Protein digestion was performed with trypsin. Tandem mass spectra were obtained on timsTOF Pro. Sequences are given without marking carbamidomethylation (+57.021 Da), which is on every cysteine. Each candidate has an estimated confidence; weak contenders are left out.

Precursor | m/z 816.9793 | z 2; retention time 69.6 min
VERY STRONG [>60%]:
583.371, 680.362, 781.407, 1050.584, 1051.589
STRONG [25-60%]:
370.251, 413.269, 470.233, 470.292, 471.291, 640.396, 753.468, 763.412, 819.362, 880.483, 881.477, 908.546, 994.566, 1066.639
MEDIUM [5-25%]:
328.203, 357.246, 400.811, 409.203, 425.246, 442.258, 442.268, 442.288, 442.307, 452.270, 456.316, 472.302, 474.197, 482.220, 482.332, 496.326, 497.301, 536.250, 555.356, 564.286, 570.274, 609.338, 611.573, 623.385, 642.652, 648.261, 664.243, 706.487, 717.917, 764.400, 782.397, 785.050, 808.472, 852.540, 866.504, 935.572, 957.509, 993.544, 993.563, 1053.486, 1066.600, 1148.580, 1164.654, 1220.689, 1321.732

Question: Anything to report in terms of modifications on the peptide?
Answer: No, none.

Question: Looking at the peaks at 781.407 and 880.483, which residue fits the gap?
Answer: They sit 99.076 apart, and that matches valine (V) (residue mass 99.068).

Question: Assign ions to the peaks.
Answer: 470.233: y5; 680.362: y7; 781.407: y8; 880.483: y9; 993.563: y10; 1050.584: y11; 1220.689: y13; 1321.732: y14; 717.917: y15 2+; 413.269: b4; 470.292: b5; 583.371: b6; 640.396: b7; 753.468: b8; 852.540: b9; 763.412: y8-H2O; 935.572: b10-H2O; 808.472: p-NH3 2+; 1051.589: y11 iso1

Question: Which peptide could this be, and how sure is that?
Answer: VVITGIGLVTPLGVGTH
Confidence: high